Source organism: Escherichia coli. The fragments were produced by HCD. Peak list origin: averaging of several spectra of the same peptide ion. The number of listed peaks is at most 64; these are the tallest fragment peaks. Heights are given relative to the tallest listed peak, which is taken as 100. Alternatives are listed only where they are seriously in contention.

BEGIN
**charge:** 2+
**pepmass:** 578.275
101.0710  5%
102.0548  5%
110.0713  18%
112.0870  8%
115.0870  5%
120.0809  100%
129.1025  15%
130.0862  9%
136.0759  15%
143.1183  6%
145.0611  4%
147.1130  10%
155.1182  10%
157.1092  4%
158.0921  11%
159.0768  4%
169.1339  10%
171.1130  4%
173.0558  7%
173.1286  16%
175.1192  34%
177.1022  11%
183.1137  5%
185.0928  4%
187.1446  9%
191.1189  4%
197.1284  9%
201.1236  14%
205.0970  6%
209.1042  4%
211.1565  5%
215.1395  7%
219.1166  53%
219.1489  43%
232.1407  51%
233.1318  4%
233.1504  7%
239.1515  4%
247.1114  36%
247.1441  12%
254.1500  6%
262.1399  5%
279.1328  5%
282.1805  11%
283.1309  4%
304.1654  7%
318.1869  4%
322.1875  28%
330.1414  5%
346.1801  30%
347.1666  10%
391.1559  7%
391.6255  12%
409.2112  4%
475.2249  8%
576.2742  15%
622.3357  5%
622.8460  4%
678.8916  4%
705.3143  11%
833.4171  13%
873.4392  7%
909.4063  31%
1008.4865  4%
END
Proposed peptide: FVGFETGAN[Deamidated]GR
Assignment confidence: confident
Theoretical neutral mass: 1154.5356 Da | Intensity explained: 47% | Bond coverage: 8 of 10
Peaks accounted for:
y1+ +R	175.1192
y2+ +G	232.1407
y3+ +N[Deamidated]	347.1666
y5+ +GA	475.2249
y6+ +T	576.2742
y7+ +E	705.3143
y9+ +GF	909.4063
b2+ +FV	247.1441
b3+ +G	304.1654
y1-H2O+	157.1092
y1-NH3+	158.0921
y3-NH3+	330.1414
a2+	219.1489
int N[Deamidated]G-CO	145.0611
int TG	159.0768
int N[Deamidated]G	173.0558
int GF-CO	177.1022
int GF	205.0970
Imm-E	102.0548
Imm-R-NH3	112.0870
Imm-F	120.0809